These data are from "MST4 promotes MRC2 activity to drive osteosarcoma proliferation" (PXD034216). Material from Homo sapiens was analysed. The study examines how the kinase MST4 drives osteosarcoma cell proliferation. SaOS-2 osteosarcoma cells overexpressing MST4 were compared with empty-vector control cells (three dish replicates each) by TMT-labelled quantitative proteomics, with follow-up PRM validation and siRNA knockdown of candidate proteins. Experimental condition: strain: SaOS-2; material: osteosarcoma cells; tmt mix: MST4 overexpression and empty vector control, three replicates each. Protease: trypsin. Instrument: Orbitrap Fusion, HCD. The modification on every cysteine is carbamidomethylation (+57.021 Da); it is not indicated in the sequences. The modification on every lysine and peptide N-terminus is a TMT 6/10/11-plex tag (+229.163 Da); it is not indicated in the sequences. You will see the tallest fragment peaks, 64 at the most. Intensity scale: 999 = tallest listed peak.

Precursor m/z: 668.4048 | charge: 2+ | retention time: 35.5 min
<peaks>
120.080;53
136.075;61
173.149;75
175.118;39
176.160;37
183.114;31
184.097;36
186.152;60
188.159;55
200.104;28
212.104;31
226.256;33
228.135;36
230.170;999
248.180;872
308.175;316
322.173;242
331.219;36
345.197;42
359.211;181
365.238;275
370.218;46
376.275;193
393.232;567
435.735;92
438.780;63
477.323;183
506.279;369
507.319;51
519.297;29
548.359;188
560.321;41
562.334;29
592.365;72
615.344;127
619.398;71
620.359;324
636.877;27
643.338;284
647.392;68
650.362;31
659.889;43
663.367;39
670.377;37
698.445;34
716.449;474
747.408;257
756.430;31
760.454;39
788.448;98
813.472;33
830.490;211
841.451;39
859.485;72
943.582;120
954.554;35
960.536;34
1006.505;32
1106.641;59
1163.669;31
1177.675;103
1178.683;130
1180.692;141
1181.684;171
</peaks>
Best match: YINPAATK
Assignment confidence: 0.99
Modified residues: only the fixed ones
Chemical formula: C56[13C]8H104N12[15N]2O16
Calculated mass: 1334.7964 Da
Explained intensity: 47%
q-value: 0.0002
Protein: RING-type E3 ubiquitin-protein ligase PPIL2 (PPIL2, Q13356)
Neutral mass: 1334.795 Da
Order not fixed by the main ion series: none
Peak identities: 136.075 = Imm-Y, 230.170 = intact tag, 365.238 = a1, 376.275 = y1, 393.232 = b1, 477.323 = y2, 548.359 = y3, 592.365 = a3, 619.398 = y4, 620.359 = b3, 659.889 = precursor-NH3 2+, 698.445 = y5-H2O, 716.449 = y5, 760.454 = a5, 788.448 = b5, 813.472 = y6-NH3, 830.490 = y6, 859.485 = b6, 943.582 = y7, 960.536 = b7